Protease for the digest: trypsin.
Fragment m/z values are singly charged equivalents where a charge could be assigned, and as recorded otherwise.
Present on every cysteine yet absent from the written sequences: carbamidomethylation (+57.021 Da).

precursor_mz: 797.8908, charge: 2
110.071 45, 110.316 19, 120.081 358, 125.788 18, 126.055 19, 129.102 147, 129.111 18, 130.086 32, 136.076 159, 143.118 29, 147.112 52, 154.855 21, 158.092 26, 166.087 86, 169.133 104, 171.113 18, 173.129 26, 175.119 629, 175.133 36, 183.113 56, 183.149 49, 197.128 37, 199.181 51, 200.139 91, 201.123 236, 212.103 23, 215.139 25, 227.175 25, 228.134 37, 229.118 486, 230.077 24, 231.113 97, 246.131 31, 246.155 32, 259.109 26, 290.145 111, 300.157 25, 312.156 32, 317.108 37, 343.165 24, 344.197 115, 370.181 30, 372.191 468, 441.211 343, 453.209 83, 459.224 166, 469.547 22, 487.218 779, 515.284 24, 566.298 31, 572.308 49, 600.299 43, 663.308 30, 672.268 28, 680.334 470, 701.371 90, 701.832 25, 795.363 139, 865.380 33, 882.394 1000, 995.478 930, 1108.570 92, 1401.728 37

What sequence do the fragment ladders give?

Precursor (2+) at m/z 797.8908: neutral mass 1593.767 Da.

With water plus a proton (19.018) as the starting point, the y ladder from the C-terminus reads:
y1 175.119: +156.101 = R
y2 290.145: +115.026 = D
y3 453.209: +163.064 = Y
y4 566.298: +113.089 = L/I
y5 680.334: +114.036 = N
y6 795.363: +115.029 = D
y7 882.394: +87.031 = S
y8 995.478: +113.084 = L/I
y9 1108.570: +113.092 = L/I
From the last y ion to the intact peptide (MH+): 486.20 = a stretch of undetermined residues

For the b series, read from the N-terminus and start from a proton (1.007):
b2 259.109: +258.102 = maybe E + E
b3 372.191: +113.082 = L/I
b4 487.218: +115.027 = D
b5 600.299: +113.081 = L/I

From these steps alone: {258.102}LDLLSDNLYDR. I and L are not distinguished.

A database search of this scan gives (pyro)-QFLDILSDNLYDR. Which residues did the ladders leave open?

Gap 258.102 -> (pyro)-QF (258.100)
Peptide mass: 1593.767 Da (calculated).

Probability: 99%
Peak labels:
| m/z | ion |
|---|---|
| 120.081 | immonium F |
| 136.076 | immonium Y |
| 158.092 | y1-17 |
| 173.129 | internal LS-28 |
| 175.119 | y1 |
| 183.113 | internal LS-18 |
| 199.181 | internal IL-28 |
| 200.139 | internal NL-28 |
| 201.123 | internal LS |
| 227.175 | internal IL |
| 228.134 | internal NL |
| 229.118 | internal LD |
| 230.077 | internal DN |
| 231.113 | a2 |
| 259.109 | b2 |
| 290.145 | y2 |
| 317.108 | internal SDN |
| 344.197 | a3 |
| 372.191 | b3 |
| 453.209 | y3 |
| 459.224 | a4 |
| 487.218 | b4 |
| 566.298 | y4 |
| 572.308 | a5 |
| 600.299 | b5 |
| 663.308 | y5-17 |
| 680.334 | y5 |
| 795.363 | y6 |
| 882.394 | y7 |
| 995.478 | y8 |
| 1108.570 | y9 |